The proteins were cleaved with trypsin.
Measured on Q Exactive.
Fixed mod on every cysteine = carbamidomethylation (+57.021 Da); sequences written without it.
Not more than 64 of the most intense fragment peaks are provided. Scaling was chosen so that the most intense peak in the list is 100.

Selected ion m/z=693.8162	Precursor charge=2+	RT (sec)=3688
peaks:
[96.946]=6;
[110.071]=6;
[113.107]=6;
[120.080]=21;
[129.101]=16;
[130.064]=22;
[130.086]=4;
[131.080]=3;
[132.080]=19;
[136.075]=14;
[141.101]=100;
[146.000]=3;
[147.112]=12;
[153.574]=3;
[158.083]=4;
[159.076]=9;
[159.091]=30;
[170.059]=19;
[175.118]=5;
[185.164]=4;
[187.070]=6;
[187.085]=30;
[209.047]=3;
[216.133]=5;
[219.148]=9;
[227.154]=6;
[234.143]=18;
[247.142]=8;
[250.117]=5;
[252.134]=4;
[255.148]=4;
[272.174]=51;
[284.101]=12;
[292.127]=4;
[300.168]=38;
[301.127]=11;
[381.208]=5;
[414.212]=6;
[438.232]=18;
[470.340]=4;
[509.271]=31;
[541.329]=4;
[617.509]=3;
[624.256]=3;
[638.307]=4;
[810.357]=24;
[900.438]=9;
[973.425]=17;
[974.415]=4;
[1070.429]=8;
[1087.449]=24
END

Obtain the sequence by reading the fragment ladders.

The precursor's neutral mass is 1385.618 Da, given m/z 693.8162 and charge 2+.

The y series goes from the C-terminus, and its starting value is water plus a proton (19.018):
y1 147.112: +128.094 = K
y2 234.143: +87.031 = S
y3 381.208: +147.065 = F
y4 438.232: +57.024 = G
y5 509.271: +71.039 = A
y6 638.307: +129.036 = E
y8 810.357: +172.050 = tentatively D + G, order unknown
y9 973.425: +163.068 = Y
y10 1087.449: +114.024 = N
Remainder from the last y ion to MH+: 299.18 = tentatively L/I + W, order unknown

b series, N-terminal residue first, counted from a proton (1.007):
b2 300.168: +299.161 = tentatively L/I + W, order unknown
b3 414.212: +114.044 = N

Combined: [299.161]NY[172.050]EAGFSK. These steps give only the mass of each gap.

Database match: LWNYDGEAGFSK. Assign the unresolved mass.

299.161 Da is LW, whose residues add up to 299.163.
172.050 Da is DG, whose residues add up to 172.048.
Peptide mass: 1385.625 Da (calculated).

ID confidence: 99%
Fragment annotation:
F immonium	120.080
y1-H2O	129.101
y1-NH3	130.086
Y immonium	136.075
y1	147.112
int. GE-CO	159.076
W immonium	159.091
int. GE	187.070
y2-H2O	216.133
y2	234.143
a2	272.174
int. GFS	292.127
b2	300.168
int. WN	301.127
y3	381.208
b3	414.212
y4	438.232
y5	509.271
y6	638.307
y8	810.357
y9	973.425
y10-NH3	1070.429
y10	1087.449